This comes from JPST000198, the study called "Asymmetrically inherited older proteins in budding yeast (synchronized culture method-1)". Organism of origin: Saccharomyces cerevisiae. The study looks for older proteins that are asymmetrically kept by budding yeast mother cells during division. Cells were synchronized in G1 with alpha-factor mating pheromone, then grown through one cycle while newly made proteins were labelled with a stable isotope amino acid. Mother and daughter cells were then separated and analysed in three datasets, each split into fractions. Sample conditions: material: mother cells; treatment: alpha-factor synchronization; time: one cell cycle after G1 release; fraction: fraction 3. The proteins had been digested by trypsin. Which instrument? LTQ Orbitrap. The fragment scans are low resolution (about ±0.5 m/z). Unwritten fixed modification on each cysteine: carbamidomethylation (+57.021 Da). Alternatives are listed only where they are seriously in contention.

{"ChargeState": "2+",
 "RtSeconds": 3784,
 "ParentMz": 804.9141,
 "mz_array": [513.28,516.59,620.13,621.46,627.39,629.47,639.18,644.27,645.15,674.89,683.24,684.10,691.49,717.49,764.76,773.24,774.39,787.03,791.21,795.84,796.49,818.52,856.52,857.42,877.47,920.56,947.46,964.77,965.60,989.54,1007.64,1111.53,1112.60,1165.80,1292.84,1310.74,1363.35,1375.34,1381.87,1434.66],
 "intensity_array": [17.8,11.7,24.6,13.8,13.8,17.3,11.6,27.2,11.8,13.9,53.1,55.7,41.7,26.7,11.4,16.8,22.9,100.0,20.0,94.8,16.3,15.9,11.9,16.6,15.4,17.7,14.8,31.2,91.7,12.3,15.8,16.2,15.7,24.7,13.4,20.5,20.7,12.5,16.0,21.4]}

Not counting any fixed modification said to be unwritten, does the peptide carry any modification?
No, none.

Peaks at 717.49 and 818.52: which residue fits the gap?
Peak-to-peak difference 101.03; matches threonine (T), residue mass 101.05.

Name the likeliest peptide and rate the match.
- INDTSLFTTEQLAR, probability 99%

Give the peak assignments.
717.49 → y6
818.52 → y7
965.60 → y8
1165.80 → y10
1381.87 → y12
691.49 → y12 2+
644.27 → b6
1434.66 → b13
513.28 → b5-H2O
627.39 → b6-NH3
774.39 → b7-NH3
795.84 → p-H2O 2+
645.15 → b6 iso1

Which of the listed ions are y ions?
y6, y7, y8, y10 and y12.

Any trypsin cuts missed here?
No.

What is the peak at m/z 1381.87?
The ion y12 accounts for m/z 1381.87: the last 12 residues (DTSLFTTEQLAR), charge 1+.

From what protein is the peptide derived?
Conserved oligomeric Golgi complex subunit 8 (COG8, Q04632), residues 579 to 592.